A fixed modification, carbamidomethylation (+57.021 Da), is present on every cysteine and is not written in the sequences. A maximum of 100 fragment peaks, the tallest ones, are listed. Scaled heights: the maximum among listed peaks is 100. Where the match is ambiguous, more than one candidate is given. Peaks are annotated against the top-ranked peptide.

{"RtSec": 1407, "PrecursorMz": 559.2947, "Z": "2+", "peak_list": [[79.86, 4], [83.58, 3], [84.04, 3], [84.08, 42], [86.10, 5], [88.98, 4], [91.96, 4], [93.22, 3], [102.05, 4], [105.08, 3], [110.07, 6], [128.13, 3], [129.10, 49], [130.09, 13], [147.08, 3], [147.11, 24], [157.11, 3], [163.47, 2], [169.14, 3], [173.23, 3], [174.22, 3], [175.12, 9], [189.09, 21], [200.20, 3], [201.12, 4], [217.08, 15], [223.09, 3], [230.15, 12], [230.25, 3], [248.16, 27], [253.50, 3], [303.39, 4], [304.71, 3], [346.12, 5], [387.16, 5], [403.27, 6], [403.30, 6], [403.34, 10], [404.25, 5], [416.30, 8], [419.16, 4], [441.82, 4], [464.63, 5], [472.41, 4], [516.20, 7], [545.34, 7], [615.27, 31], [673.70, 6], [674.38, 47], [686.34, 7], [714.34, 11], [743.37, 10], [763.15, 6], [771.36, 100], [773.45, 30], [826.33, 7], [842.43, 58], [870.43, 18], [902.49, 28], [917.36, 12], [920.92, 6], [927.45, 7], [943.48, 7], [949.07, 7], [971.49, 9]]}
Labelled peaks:
147.11 y1 +K
248.16 y2 +T
404.25 y4 +GV
387.16 b3 +RDD
516.20 b4 +E
615.27 b5 +V
714.34 b6 +V
771.36 b7 +G
870.43 b8 +V
129.10 y1-H2O
130.09 y1-NH3
230.15 y2-H2O
943.48 y9-H2O
686.34 a6
842.43 a8
84.04 E-H2O immonium
84.08 K-NH3 immonium
102.05 E immonium
Interpretation: RDDEVVGVTK
ID confidence: almost certain
PTMs: none
Molecular formula: C46H80N14O18
Calculated mass: 1116.5775 Da
Mass error: -2.4 ppm
Backbone bonds with an ion: 7 of 9
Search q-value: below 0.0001
Residues whose order the peaks leave open: R1-D3
Probably co-isolated: SEEVEELKR, 2+, precursor 559.79. Ions: y1 175.12, b2 217.08, b3 346.12, y3 416.30, y4 545.34, y5 674.38, y6 773.45, y7 902.49

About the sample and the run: Species: Schistosoma mansoni. Protease for the digest: trypsin. Measurements were performed with Q Exactive HF as the instrument.